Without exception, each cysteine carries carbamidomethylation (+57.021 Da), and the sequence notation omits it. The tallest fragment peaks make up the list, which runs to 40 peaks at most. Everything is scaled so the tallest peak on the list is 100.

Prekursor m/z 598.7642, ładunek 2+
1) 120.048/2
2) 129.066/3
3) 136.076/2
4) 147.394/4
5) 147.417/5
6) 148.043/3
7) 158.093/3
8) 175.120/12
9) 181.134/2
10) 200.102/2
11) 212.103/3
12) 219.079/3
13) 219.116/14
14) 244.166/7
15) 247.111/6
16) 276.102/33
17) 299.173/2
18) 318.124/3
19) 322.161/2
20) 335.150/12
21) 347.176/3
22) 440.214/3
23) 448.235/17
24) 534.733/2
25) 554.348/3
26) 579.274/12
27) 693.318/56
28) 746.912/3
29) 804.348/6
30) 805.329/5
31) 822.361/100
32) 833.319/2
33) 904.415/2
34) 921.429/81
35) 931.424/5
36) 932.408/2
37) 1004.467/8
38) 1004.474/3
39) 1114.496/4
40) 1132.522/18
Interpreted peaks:
* 175.120 = y1
* 335.150 = y2
* 448.235 = y3
* 579.274 = y4
* 693.318 = y5
* 822.361 = y6
* 921.429 = y7
* 534.733 = y8^2
* 129.066 = b2
* 276.102 = b3
* 158.093 = y1-NH3
* 318.124 = y2-NH3
* 804.348 = y6-H2O
* 805.329 = y6-NH3
* 1004.467 = y8-CH4SO
* 212.103 = b3-CH4SO
* 440.214 = b5-CH4SO
* 219.079 = int AM[Oxidation]
* 219.116 = int M[Oxidation]V-CO
* 247.111 = int M[Oxidation]V
Best hit: GAM[Oxidation]VENMICR
Est. probability: 99%
Lower-ranked matches: none
PTMs: oxidation on M3 | Elemental formula: C46H81N15O16S3 | Monoisotopic mass: 1195.5148 Da | Mass error: -0.8 ppm | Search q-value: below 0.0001 | Neutral mass: 1195.514 Da | Stretches of unproven order: G1-A2

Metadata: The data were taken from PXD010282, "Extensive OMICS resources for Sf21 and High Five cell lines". The study covers Spodoptera frugiperda and Trichoplusia ni. Experimental condition: strain: High Five; material: cells; extract: tryptic peptides, high pH reversed-phase prefractionated; method: MaxQuant Andromeda peak list, HCD FTMS. Digestion of the proteins employed trypsin. Fragment peaks have been charge-reduced to 1+ wherever their charge could be determined.